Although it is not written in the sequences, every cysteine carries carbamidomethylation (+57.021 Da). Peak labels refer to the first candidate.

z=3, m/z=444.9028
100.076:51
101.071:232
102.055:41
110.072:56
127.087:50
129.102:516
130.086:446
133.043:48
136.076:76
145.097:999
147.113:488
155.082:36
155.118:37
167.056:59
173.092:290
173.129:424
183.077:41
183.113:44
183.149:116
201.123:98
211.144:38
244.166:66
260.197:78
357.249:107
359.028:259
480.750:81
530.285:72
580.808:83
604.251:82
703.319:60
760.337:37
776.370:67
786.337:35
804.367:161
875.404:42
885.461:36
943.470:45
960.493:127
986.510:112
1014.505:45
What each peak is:
147.113	y1
260.197	y2
357.249	y3
960.493	y8
480.750	y8^2+
530.285	y9^2+
580.808	y10^2+
173.092	b2
875.404	b8
129.102	y1-H2O
130.086	y1-NH3
943.470	y8-NH3
155.082	b2-H2O
145.097	a2
173.129	int TV-CO
183.113	int TV-H2O
183.149	int PI-CO
201.123	int TV
211.144	int PI
102.055	immonium E
133.043	immonium C(cam)
Hits: {"TATVCERGTPIK": "secure"}
Error: -0.1 ppm
Share of listed intensity explained: 73%
Bonds covered: 7 of 11
Source protein: Stromal cell-derived factor 2 (Sdf2, Q9DCT5)
Organism: Mus musculus
Order taken from the database: T1-A2, C5-G8

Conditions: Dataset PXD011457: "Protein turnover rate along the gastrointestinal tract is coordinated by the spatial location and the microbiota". Taxonomy: Mus musculus. The peptides result from digestion with trypsin. Fragmented by HCD.